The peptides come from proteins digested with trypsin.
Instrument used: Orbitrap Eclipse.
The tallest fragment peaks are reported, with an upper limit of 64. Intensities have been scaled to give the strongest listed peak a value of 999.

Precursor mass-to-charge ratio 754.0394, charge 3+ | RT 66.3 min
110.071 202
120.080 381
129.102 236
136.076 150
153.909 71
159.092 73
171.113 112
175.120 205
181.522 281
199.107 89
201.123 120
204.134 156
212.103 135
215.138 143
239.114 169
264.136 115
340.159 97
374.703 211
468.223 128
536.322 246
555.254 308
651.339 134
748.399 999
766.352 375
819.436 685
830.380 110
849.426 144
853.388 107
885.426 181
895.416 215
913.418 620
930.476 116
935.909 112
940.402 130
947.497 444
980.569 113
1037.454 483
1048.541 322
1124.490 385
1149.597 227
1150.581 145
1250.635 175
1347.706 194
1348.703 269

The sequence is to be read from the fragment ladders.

Precursor m/z = 754.0394, charge = 3+, neutral mass = 2259.096 Da.

Here is the y series, read from the C-terminus and starting from water plus a proton (19.018):
y1 175.120: +156.102 = R
y ion 536.322: +361.202 = a stretch of undetermined residues
y ion 651.339: +115.017 = D
y ion 748.399: +97.060 = P
y ion 819.436: +71.037 = A
y ion 947.497: +128.061 = Q
y ion 1048.541: +101.044 = T
y ion 1149.597: +101.056 = T
y ion 1250.635: +101.038 = T
y ion 1347.706: +97.071 = P
Gap from the last y ion to MH+: 912.40 = a stretch of undetermined residues

b ions: N-terminus first, starting mass one proton (1.007):
b2 239.114: +238.107 = a gap (could be H + T, in either order)
b3 340.159: +101.045 = T
b4 468.223: +128.064 = Q
b5 555.254: +87.031 = S
b7 766.352: +211.098 = a gap (could be N + P, in either order)
b8 913.418: +147.066 = F

Together the steps give <gap 238.107>TQS<gap 211.098>FPTTTQAPD<gap 361.202>R, with each open stretch written as its mass.

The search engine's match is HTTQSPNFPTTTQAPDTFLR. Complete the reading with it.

238.107: HT, 238.107 by calculation
211.098: PN, 211.096 by calculation
361.202: TFL, 361.200 by calculation
Whole peptide: calculated 2259.092 Da, measured 2259.096.

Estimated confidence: 99%
Annotated peaks:
748.40  y6
819.44  y7
913.42  b8
947.50  y8
120.08  imm(F)
766.35  b7
1048.54  y9
555.25  b5
1348.70  y12 M+1
536.32  y4
1149.60  y10
895.42  b8-H2O
374.70  y6 2+
175.12  y1
110.07  imm(H)
1347.71  y12
885.43  a8
1250.64  y11
239.11  b2
212.10  int PN
651.34  y5
468.22  b4
930.48  y8-NH3
171.11  int PT-CO
340.16  b3
199.11  int PT